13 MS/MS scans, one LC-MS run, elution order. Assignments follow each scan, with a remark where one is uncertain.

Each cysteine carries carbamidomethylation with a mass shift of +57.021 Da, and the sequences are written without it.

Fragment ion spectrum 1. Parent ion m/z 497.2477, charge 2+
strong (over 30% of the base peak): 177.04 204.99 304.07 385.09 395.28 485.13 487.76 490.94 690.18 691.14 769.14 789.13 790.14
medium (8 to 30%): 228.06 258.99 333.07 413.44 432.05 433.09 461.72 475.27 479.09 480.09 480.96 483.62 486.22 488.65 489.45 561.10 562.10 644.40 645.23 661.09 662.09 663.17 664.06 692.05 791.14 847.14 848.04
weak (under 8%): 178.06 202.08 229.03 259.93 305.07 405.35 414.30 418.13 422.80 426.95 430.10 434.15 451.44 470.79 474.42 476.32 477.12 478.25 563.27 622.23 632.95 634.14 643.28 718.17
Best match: GFVEEVGEK (near certain)
Precursor error: -0.6 ppm | Cleavages seen: 7 of 8 | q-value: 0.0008
Explained peaks: {"a2": 177.04, "b2": 204.99, "y2-NH3": 258.99, "b3": 304.07, "y3": 333.07, "y7++": 395.28, "y4": 432.05, "b4": 433.09, "b4 M+1": 434.15, "y5": 561.10, "b6-H2O": 643.28, "b6": 661.09, "b6 M+1": 662.09, "y6": 690.18, "y6 M+1": 691.14, "b7": 718.17, "y7": 789.13, "y7 M+1": 790.14, "b8": 847.14}

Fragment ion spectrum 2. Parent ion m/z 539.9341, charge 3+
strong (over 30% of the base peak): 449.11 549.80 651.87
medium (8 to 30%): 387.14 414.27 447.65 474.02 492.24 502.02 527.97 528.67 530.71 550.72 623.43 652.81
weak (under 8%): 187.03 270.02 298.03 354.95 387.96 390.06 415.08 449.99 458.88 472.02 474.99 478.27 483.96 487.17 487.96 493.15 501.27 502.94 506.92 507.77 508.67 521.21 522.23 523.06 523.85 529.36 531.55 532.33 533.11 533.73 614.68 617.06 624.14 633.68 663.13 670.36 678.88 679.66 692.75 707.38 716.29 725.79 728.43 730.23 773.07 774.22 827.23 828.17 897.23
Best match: EGEGFDRPNEGAIVK (near certain)
Precursor error: +0.6 ppm | Cleavages seen: 6 of 14 | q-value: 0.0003
Explained peaks: {"b2": 187.03, "b7-H2O++": 387.14, "y8++": 414.27, "y9++ or a5": 492.24, "b9++": 502.02, "y10++": 549.80, "y11++": 623.43, "y12++": 651.87}

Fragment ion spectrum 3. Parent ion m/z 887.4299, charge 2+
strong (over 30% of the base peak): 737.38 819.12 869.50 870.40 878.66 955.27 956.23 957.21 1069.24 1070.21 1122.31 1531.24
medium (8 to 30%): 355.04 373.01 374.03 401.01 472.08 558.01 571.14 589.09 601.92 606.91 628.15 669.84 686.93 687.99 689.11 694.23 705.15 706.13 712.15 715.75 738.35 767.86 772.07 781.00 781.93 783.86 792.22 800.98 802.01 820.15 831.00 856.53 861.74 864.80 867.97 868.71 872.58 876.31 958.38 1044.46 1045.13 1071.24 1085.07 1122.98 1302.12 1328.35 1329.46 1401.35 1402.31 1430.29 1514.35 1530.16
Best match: VNMTCVNPETGVVEPK (near certain)
Precursor error: +0.9 ppm | Cleavages seen: 8 of 15 | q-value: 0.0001
Explained peaks: {"y3-H2O": 355.04, "y3": 373.01, "y4": 472.08, "y5": 571.14, "b5-NH3": 589.09, "y6": 628.15, "b6-NH3": 687.99, "b6": 705.15, "b6 M+1": 706.13, "y7-NH3": 712.15, "b7": 819.12, "b7 M+1": 820.15, "prec-H2O++": 878.66, "y9": 955.27, "y9 M+1": 956.23, "b9": 1045.13, "y10": 1069.24, "y10 M+1": 1070.21, "y12": 1328.35, "y12 M+1": 1329.46, "b13": 1401.35, "b13 M+1": 1402.31}

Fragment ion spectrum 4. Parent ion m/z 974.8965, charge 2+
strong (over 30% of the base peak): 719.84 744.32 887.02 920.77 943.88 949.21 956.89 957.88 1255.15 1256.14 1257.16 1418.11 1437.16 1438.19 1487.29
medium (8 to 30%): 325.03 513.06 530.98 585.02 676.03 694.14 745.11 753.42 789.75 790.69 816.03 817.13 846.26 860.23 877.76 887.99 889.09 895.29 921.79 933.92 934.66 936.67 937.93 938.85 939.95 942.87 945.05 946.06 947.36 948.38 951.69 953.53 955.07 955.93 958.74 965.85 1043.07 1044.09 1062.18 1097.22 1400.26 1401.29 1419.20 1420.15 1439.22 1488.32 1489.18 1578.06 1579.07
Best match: EGAICYPDGVACCEGYK (very likely)
Precursor error: -0.9 ppm | Cleavages seen: 7 of 16 | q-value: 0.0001
Explained peaks: {"b5-H2O or y9-H2O++": 513.06, "b5": 530.98, "b6-H2O": 676.03, "b6": 694.14, "y13++": 789.75, "y6": 816.03, "y6 M+1": 817.13, "y14++": 846.26, "y7": 887.02, "prec-H2O++": 965.85, "y9": 1043.07, "b10": 1062.18, "y11": 1255.15, "y11 M+1": 1256.14, "y12-H2O": 1400.26, "y12-H2O M+1": 1401.29, "y12": 1418.11, "y12 M+1": 1419.20}

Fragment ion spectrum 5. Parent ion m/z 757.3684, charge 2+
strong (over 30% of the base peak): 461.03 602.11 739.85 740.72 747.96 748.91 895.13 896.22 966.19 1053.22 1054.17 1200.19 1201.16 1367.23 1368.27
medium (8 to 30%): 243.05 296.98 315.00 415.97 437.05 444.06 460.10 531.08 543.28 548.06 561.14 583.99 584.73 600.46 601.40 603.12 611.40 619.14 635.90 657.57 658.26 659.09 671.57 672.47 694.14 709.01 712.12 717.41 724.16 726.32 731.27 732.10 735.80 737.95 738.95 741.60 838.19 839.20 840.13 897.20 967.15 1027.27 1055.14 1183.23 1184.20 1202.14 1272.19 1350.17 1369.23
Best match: GNAAFSAGNYTEAIK (near certain)
Precursor error: +0.9 ppm | Cleavages seen: 11 of 14 | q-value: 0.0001
Explained peaks: {"b3 or y2-NH3": 243.05, "b4-NH3": 296.98, "b5-NH3": 444.06, "y4": 460.10, "b5": 461.03, "b6-NH3": 531.08, "b6": 548.06, "y5": 561.14, "y11++": 600.46, "b7": 619.14, "y13++": 671.57, "y6": 724.16, "prec-H2O++": 747.96, "y7": 838.19, "y8": 895.13, "y8 M+1": 896.22, "y9": 966.19, "y9 M+1": 967.15, "y10": 1053.22, "b11": 1054.17, "b11 M+1": 1055.14, "b12": 1183.23, "y11": 1200.19, "b14": 1367.23}

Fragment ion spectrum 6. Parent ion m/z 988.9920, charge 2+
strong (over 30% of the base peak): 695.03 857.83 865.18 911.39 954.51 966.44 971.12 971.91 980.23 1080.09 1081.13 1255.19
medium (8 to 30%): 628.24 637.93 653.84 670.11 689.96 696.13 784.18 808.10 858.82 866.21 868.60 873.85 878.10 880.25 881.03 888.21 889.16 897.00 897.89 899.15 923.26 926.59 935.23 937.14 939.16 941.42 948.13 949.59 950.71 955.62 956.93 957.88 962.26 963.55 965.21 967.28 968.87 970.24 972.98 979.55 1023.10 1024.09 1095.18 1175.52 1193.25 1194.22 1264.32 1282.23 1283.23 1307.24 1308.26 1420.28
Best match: GVNASQLNLGGTGIGSFNDR (near certain)
Precursor error: -0.9 ppm | Cleavages seen: 9 of 19 | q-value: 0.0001
Explained peaks: {"y5": 637.93, "b7": 670.11, "y6": 695.03, "y6 M+1": 696.13, "b8": 784.18, "y7": 808.10, "y8": 865.18, "y8 M+1": 866.21, "b9-NH3": 880.25, "b9": 897.00, "b9 M+1": 897.89, "b10-NH3": 937.14, "y9-H2O": 948.13, "prec-H2O++": 979.55, "y10": 1023.10, "y11": 1080.09, "y11 M+1": 1081.13, "b12-NH3": 1095.18, "y12": 1193.25, "b14-H2O": 1264.32, "b14": 1282.23, "b14 M+1": 1283.23, "y13": 1307.24, "y13 M+1": 1308.26, "y14": 1420.28}

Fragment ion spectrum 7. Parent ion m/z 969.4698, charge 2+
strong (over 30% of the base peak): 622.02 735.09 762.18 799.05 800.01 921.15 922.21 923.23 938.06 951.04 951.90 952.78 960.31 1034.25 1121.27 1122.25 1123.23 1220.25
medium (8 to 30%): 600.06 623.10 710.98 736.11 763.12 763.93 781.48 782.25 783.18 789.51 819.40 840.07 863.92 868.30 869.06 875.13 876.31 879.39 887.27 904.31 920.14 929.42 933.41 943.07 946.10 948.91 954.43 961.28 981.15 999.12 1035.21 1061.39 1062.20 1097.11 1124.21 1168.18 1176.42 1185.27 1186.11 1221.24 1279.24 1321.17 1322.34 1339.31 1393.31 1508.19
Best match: SNAGTDATVSLWLCSDIK (very likely)
Precursor error: +2.6 ppm | Cleavages seen: 6 of 17 | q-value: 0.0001
Explained peaks: {"b7-NH3": 600.06, "y5": 622.02, "y5 M+1": 623.10, "y6": 735.09, "y6 M+1": 736.11, "y7": 921.15, "y7 M+1": 922.21, "prec-H2O++": 960.31, "y8": 1034.25, "y8 M+1": 1035.21, "y9": 1121.27, "b12-H2O": 1185.27, "b12-H2O M+1": 1186.11, "y10": 1220.25, "y10 M+1": 1221.24}

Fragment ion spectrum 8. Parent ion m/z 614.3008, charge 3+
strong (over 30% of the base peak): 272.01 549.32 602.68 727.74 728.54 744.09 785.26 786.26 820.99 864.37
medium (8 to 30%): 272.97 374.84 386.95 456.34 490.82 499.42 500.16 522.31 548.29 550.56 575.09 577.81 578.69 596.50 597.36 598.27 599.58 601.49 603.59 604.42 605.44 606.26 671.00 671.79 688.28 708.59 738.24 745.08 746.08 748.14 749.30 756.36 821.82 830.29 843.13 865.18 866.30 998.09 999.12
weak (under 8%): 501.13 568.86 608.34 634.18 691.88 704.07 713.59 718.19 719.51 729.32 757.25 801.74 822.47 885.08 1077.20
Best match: DHWYPVSLVEDLDPR (near certain)
Precursor error: +0.8 ppm | Cleavages seen: 7 of 14 | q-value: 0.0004
Explained peaks: {"y2": 272.01, "y3": 386.95, "b8-H2O++": 490.82, "y4": 500.16, "y4 M+1": 501.13, "y9++": 522.31, "b9++": 549.32, "prec-H2O+++": 608.34, "b12++": 727.74, "y6": 744.09, "y6 M+1": 745.08, "b13++": 785.26, "y7": 843.13, "b7": 885.08}

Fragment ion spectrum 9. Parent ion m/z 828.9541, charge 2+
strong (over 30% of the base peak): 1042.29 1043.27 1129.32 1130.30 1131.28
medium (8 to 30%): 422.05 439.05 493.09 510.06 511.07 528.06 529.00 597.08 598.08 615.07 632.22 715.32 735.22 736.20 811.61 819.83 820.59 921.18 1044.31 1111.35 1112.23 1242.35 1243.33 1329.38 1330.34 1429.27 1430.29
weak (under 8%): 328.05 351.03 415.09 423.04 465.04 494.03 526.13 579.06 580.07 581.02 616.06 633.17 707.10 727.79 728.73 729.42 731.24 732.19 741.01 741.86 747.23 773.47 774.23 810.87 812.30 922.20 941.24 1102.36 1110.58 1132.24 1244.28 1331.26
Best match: GQAASISPDVVQMLLK (very likely)
Precursor error: +1.2 ppm | Cleavages seen: 7 of 15 | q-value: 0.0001
Explained peaks: {"b4": 328.05, "b6-H2O": 510.06, "b6": 528.06, "b6 M+1": 529.00, "b7-H2O": 597.08, "b7": 615.07, "b7 M+1": 616.06, "y5": 632.22, "y5 M+1": 633.17, "y6": 731.24, "y14++": 736.20, "y7-H2O": 812.30, "prec-H2O++": 819.83, "y9": 1042.29, "y9 M+1": 1043.27, "y10-H2O": 1111.35, "y10-H2O M+1": 1112.23, "y10": 1129.32, "y10 M+1": 1130.30, "y11": 1242.35, "y12": 1329.38}

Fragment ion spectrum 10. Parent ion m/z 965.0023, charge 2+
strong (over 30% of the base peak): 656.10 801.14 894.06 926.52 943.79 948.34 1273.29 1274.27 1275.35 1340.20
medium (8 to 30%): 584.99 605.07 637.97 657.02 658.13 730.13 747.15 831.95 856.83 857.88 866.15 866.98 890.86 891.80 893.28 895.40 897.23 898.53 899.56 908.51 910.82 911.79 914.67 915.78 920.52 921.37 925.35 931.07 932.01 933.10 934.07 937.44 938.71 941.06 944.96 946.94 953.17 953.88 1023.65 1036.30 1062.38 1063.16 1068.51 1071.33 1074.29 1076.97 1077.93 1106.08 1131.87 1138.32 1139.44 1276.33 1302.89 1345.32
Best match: ALEEAAAPLVAFLQNEDK (toss-up)
Explained peaks: {"b7": 656.10, "b7 M+1": 657.02, "y7": 893.28}

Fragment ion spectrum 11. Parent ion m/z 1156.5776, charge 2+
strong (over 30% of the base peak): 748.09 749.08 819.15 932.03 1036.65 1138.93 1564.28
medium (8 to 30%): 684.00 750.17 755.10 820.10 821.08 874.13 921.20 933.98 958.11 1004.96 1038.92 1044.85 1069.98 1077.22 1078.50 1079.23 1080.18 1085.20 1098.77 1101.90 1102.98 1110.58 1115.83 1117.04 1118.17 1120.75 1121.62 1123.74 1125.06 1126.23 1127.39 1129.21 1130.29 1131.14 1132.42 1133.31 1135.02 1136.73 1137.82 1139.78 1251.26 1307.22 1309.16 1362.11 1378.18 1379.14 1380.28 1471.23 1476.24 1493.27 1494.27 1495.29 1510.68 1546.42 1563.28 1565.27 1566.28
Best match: YATGDEIALADLFLAPQM(+15.99)GATK (very likely)
Precursor error: +0.0 ppm | Cleavages seen: 6 of 21 | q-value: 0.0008
Explained peaks: {"y7": 748.09, "y7 M+1": 749.08, "y8": 819.15, "y8 M+1": 820.10, "y9": 932.03, "b9": 933.98, "y10": 1079.23, "y10 M+1": 1080.18, "y12": 1307.22, "b13": 1380.28, "b14": 1493.27, "b14 M+1": 1494.27, "b15-H2O": 1546.42}

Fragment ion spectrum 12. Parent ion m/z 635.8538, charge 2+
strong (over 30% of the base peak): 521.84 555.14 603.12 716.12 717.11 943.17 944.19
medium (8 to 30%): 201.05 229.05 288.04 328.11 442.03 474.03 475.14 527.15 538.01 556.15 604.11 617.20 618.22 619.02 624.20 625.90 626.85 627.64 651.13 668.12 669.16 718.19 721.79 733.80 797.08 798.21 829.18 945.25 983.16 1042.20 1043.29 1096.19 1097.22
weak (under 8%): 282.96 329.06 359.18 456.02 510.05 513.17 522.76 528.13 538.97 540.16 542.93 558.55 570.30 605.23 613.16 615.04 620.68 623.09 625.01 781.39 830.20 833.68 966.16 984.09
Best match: DLVNILEDAIR (near certain)
Precursor error: +0.1 ppm | Cleavages seen: 9 of 10 | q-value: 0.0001
Explained peaks: {"a2": 201.05, "b2": 229.05, "y2": 288.04, "b3": 328.11, "y3": 359.18, "b4": 442.03, "y4-H2O": 456.02, "y4": 474.03, "y4 M+1": 475.14, "y9++": 521.84, "b5-NH3": 538.01, "b5-NH3 M+1": 538.97, "b5": 555.14, "b5 M+1": 556.15, "y5": 603.12, "y5 M+1": 604.11, "prec-H2O++": 626.85, "b6-NH3": 651.13, "b6": 668.12, "b6 M+1": 669.16, "y6": 716.12, "y6 M+1": 717.11, "b7": 797.08, "b7 M+1": 798.21, "y7": 829.18, "y7 M+1": 830.20, "y8": 943.17, "b9-NH3": 966.16, "b9": 983.16, "b9 M+1": 984.09, "y9": 1042.20, "b10": 1096.19, "b10 M+1": 1097.22}

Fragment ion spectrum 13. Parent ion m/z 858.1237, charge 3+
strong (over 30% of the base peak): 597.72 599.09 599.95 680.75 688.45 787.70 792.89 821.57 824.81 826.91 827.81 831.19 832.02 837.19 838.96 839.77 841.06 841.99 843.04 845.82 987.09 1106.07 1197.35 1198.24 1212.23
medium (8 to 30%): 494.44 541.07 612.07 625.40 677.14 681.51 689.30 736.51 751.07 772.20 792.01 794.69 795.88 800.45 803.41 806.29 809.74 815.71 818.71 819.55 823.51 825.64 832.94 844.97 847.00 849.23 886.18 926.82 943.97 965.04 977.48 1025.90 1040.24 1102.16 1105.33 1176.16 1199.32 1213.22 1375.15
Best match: LFPADVQIQSIYPLPDIADLESK (toss-up)
Explained peaks: {"b11-H2O++": 597.72, "y11++": 599.09, "y12++": 680.75, "b12++": 688.45, "b13++": 736.51, "y15++": 844.97, "y9": 987.09, "b20++": 1105.33, "y11": 1197.35, "y11 M+1": 1198.24, "b11": 1212.23, "b11 M+1": 1213.22}

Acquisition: The proteins had been digested by trypsin. Ion dissociation was performed by CID. Low-resolution MS/MS; allow 0.5 m/z on fragment masses.